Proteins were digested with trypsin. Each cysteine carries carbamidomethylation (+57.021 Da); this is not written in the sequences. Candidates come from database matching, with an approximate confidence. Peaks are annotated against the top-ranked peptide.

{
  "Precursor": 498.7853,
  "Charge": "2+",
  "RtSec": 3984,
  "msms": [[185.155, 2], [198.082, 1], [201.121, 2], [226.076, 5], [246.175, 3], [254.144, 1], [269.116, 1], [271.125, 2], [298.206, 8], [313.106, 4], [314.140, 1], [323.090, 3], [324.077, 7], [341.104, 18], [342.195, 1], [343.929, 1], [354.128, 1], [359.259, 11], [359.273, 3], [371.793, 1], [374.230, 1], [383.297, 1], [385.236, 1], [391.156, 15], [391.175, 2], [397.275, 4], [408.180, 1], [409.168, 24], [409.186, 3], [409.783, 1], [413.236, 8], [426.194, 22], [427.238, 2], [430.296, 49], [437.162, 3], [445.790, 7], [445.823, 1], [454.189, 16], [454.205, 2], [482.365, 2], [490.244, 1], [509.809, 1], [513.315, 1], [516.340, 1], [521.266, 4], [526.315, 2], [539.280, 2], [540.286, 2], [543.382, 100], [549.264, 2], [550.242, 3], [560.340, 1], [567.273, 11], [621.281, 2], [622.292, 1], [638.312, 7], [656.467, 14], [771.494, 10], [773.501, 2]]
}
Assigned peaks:
| m/z | ion |
|---|---|
| 246.175 | y2 +VK |
| 359.259 | y3 +I |
| 430.296 | y4 +A |
| 543.382 | y5 +L |
| 656.467 | y6 +I |
| 771.494 | y7 +D |
| 226.076 | b2 +(pyro)-QN |
| 341.104 | b3 +D |
| 454.189 | b4 +I |
| 567.273 | b5 +L |
| 638.312 | b6 +A |
| 323.090 | b3-H2O |
| 324.077 | b3-NH3 |
| 437.162 | b4-NH3 |
| 549.264 | b5-H2O |
| 550.242 | b5-NH3 |
| 621.281 | b6-NH3 |
| 313.106 | a3 |
| 426.194 | a4 |
| 539.280 | a5 |
| 397.275 | internal LAIV |
| 413.236 | internal DILA |
Sequences that fit:
1) (pyro)-QNDILAIVK (near certain, 99%)
PTMs: cyclisation to pyroglutamate on the N-terminus; Formula: C45H77N11O14; Calculated mass: 995.5651 Da; Precursor mass error: -9.1 ppm; Backbone bonds with an ion: 6 of 8; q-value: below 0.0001; Order not shown by the fragments: Q1-N2, V8-K9